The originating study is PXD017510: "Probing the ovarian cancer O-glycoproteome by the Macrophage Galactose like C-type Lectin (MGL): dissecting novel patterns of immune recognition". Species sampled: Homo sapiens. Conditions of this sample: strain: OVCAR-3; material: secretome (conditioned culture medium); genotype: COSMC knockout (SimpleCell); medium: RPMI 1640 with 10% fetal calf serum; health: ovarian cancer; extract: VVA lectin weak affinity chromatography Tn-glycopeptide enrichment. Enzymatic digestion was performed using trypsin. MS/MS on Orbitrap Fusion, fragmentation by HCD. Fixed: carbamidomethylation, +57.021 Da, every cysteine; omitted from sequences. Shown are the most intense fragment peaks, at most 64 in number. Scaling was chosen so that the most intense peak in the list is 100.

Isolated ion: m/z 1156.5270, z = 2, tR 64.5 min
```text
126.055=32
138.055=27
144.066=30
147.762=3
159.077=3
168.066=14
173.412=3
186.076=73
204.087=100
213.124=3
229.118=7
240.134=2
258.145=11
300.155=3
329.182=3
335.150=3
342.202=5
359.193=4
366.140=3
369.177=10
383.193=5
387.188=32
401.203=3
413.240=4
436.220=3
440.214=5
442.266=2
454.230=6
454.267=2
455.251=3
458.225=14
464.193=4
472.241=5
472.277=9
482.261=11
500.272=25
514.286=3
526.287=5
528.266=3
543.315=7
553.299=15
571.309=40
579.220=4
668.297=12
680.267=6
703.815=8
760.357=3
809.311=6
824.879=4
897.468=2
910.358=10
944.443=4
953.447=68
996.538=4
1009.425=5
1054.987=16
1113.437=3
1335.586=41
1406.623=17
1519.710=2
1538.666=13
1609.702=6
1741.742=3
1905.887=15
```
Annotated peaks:
ion	m/z
y2 +CR	335.150
y3 +E	464.193
y4 +D	579.220
y5 +T	680.267
y6 +E	809.311
y7 +T[HexNAc]	1113.437
y11	1741.742
b2 +SA	159.077
b3 +V	258.145
b4 +E	387.188
b5 +I	500.272
b6 +A	571.309
b3-H2O	240.134
b4-H2O	369.177
b5-H2O	482.261
b6-H2O	553.299
a4	359.193
a5	472.277
a6	543.315
AVE internal	300.155
VEI internal	342.202
AVEI internal	413.240
Candidate peptides:
1) SAVEIAPT[HexNAc]QVT[HexNAc]ETDECR (65%)